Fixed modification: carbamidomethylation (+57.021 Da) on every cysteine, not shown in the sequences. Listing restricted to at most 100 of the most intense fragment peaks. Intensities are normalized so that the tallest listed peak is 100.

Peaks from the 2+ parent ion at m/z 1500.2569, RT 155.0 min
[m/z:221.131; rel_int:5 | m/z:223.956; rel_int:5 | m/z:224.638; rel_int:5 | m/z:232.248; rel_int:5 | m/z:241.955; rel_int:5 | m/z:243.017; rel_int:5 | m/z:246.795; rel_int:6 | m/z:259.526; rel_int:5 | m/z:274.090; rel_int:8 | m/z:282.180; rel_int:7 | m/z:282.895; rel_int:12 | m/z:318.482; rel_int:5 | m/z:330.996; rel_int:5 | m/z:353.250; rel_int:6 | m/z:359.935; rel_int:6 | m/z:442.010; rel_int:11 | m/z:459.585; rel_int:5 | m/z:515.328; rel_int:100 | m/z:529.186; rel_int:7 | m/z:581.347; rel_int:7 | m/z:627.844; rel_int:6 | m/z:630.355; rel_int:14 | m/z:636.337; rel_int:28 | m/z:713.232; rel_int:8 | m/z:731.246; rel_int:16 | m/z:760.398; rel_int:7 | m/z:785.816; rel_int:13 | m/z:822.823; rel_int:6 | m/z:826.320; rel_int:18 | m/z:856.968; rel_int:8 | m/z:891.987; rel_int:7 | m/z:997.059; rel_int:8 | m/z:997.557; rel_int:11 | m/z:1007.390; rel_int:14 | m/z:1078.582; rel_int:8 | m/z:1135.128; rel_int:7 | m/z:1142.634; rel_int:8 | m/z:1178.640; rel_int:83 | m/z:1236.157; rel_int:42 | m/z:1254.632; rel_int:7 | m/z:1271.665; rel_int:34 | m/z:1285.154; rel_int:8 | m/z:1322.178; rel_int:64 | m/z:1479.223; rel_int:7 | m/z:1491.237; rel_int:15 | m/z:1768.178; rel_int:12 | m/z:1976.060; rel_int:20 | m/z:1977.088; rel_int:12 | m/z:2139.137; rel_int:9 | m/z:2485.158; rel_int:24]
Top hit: [Acetyl]-AGADGDDSLYPIAVLIDELRNEDVQLR (strong, 90%)
PTMs: acetylation on the N-terminus; Calculated mass: 2998.4884 Da; Matched intensity: 73%; Bond coverage: 11 of 26
Ion assignments:
515.328 y4
630.355 y5
1142.634 y9
1271.665 y10
891.987 y15^2+
997.059 y17^2+
1078.582 y18^2+
1135.128 y19^2+
1178.640 y20^2+
1236.157 y21^2+
1322.178 y23^2+
529.186 b6
731.246 b8
1007.390 b10
2485.158 b23
1254.632 y10-NH3
1976.060 y17-NH3
2139.137 y18-NH3
1285.154 y22-NH3^2+
713.232 b8-H2O
826.320 b9-H2O
1491.237 precursor-H2O^2+
282.180 int. PIA
997.557 y17^2+ isotope

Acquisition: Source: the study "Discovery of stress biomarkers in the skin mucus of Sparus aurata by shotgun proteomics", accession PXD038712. Species: Sparus aurata. Skin mucus diluted, solubilised with DTT/EDTA buffer, cleaned up with a 2D clean-up kit, SP3 preparation, trypsin/LysC digestion; nanoLC C18 (50 cm) on Q Exactive, positive DDA top-10 HCD. The sample: material: skin mucus; treatment: hypoxia. Peptides were generated by digestion with trypsin. The mass spectrometer used for acquisition was Q Exactive.